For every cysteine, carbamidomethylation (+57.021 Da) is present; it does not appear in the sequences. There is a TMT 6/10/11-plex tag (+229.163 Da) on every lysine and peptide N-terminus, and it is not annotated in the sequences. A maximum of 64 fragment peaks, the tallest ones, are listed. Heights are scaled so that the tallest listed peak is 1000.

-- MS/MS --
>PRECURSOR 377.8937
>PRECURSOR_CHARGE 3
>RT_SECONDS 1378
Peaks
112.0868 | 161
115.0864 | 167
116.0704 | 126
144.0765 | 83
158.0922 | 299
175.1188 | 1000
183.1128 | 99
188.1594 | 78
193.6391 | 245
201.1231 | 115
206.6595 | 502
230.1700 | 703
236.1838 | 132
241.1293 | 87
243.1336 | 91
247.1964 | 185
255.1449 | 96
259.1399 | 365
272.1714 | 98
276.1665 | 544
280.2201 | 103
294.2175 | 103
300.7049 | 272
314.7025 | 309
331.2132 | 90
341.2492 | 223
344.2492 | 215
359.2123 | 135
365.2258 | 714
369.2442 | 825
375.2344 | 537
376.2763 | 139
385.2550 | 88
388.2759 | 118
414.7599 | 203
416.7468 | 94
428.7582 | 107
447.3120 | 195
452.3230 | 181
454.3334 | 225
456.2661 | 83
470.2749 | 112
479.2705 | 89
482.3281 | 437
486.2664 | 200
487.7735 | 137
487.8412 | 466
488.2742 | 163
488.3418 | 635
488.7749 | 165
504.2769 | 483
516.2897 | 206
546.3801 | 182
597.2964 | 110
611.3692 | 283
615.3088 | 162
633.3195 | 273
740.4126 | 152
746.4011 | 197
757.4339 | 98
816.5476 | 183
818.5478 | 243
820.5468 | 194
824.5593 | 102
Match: RLEEVTR
How sure: 99%
Mods: only the fixed ones | Precursor mass error: -1.6 ppm | Cleavages seen: 6 of 6 | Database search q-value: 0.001
Labelled peaks:
imm(R-NH3) 112.0868
y1-NH3 158.0922
y1 175.1188
b1^2 193.6391
tag ion 230.1700
y2-NH3 259.1399
y2 276.1665
b3^2 314.7025
y3 375.2344
b5^2 428.7582
b6-H2O^2 470.2749
b2-NH3 482.3281
y4-H2O 486.2664
y4 504.2769
b3-NH3 611.3692
y5-H2O 615.3088
y5 633.3195
b4-NH3 740.4126
y6 746.4011
b4 757.4339

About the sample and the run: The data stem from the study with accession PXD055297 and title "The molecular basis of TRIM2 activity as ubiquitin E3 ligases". Species listed for the study: Homo sapiens and Mus musculus. Sample conditions: method: TMT isobaric labelling, high pH reversed-phase fractionation, nanoLC-MS/MS DDA; fraction: fraction 7. Digestion protease: trypsin. The spectra were recorded with HCD fragmentation.